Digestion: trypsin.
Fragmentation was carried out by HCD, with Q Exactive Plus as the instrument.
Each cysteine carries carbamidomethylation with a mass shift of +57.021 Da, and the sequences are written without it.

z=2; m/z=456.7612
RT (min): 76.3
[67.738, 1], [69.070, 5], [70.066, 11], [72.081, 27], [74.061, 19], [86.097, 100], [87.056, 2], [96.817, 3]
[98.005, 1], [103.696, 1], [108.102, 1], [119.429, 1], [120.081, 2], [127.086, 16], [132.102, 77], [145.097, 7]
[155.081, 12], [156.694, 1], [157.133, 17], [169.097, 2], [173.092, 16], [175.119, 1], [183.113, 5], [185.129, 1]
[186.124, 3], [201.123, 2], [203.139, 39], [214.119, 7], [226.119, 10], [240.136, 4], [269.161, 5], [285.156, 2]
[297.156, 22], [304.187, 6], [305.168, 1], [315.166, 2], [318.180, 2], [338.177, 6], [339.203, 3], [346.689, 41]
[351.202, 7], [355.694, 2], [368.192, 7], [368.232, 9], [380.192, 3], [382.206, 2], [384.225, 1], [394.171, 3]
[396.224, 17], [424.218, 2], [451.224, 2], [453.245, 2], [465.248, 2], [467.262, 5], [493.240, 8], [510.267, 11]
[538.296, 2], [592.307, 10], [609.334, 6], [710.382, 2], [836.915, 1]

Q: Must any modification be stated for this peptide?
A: No, there is none to report.

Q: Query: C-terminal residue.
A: Leucine or isoleucine [L/I].

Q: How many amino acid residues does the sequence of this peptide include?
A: Residues: 10.

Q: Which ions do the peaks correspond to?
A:
132.102 y1+ +I
203.139 y2+ +A
304.187 y3+ +T
155.081 b2+ +GP
226.119 b3+ +A
297.156 b4+ +A
396.224 b5+ +V
510.267 b6+ +N
609.334 b7+ +V
710.382 b8+ +T
185.129 y2-H2O+
493.240 b6-NH3+
592.307 b7-NH3+
127.086 a2+
269.161 a4+
368.232 a5+
145.097 internal-TA-CO
169.097 internal-PA
173.092 internal-TA
183.113 internal-VT-H2O
186.124 internal-VN-CO
201.123 internal-VT
214.119 internal-VN
240.136 internal-PAA
285.156 internal-AVN
315.166 internal-NVT
339.203 internal-PAAV
384.225 internal-AVNV
453.245 internal-PAAVN
70.066 imm P
72.081 imm V
74.061 imm T
86.097 imm L/I
87.056 imm N

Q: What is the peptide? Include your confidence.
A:
1) GPAAVNVTAI, 99%